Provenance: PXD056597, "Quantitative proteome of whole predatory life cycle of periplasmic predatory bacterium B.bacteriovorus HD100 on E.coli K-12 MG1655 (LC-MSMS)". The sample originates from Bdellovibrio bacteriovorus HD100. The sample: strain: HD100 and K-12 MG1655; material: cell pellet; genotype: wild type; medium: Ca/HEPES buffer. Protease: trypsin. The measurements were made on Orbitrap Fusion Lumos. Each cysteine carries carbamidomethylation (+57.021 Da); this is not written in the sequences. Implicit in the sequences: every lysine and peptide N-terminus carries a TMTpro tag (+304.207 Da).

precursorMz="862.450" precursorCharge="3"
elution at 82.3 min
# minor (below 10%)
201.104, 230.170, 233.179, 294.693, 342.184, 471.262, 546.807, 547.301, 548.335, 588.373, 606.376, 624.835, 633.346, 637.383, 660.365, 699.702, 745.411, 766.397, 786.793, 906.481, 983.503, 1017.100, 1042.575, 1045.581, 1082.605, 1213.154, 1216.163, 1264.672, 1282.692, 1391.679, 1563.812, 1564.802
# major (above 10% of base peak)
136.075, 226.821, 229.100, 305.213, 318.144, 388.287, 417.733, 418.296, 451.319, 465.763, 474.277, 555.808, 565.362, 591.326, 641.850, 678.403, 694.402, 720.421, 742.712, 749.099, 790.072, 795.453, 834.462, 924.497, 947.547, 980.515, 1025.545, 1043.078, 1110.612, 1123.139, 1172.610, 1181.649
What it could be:
  ISTGGNLYATMFTETENK (confidence 0.99)
PTMs: only the fixed ones
Calculated mass: 2584.3340 Da
Explained intensity: 43%
Bond coverage: 15 of 17
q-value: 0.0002
Taxon: Bdellovibrio bacteriovorus
Precursor neutral mass: 2584.328 Da
Fragment matches: immonium Y (136.075); intact tag (305.213); b1 (418.296); y1 (451.319); y2-NH3 (548.335); y2 (565.362); b3-H2O (588.373); b3 (606.376); y3 (694.402); b5 (720.421); y4 (795.453); b6 (834.462); y5-H2O (906.481); y5 (924.497); b7 (947.547); y6 (1025.545); b8 (1110.612); y7 (1172.610); b9 (1181.649); b10-H2O (1264.672); b10 (1282.692)